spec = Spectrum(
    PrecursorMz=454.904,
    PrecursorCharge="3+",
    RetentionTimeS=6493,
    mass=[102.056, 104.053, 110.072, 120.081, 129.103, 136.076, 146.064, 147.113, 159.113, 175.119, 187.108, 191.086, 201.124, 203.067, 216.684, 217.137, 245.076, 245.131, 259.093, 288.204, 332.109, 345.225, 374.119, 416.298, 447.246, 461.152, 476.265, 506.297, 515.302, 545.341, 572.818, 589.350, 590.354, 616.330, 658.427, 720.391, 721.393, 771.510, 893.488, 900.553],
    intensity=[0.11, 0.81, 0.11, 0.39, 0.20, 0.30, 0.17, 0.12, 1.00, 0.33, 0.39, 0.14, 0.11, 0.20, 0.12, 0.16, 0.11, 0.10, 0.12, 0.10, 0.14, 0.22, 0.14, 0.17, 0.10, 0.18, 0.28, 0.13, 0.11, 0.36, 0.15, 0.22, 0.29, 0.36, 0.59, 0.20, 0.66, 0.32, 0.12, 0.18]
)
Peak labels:
y1: 175.119
y2: 288.204
y3: 416.298
y4: 545.341
y5: 658.427
y6: 771.510
y7: 900.553
y8++: 515.302
y9++: 572.818
y10++: 616.330
y8-H2O++: 506.297
a2: 191.086
SDE internal: 332.109
DEE internal: 374.119
SDEE internal: 461.152
imm. E: 102.056
imm. M: 104.053
Best match: MSDEEILEKLR
Estimated confidence: 0.99
PTMs: none
Bonds covered: 10 of 10
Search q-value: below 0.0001
From protein: Serine/threonine-protein kinase PAK 1 (PAK1, Q13153)
Location: 248-258
Taxon: Homo sapiens
Precursor neutral mass: 1361.690 Da
Probable co-eluting peptide: SVMLMLGR, 2+, precursor 453.75. Ions: b2 187.108, y3 345.225, y4 476.265, y5 589.350, y6 720.391

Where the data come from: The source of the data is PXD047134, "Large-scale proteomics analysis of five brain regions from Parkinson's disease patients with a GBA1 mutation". Organism(s): Homo sapiens. Sample details: material: brain tissue; clinical group: idiopathic Parkinson's disease. Protease used: trypsin. Instrument: Q Exactive HF; fragmentation: HCD.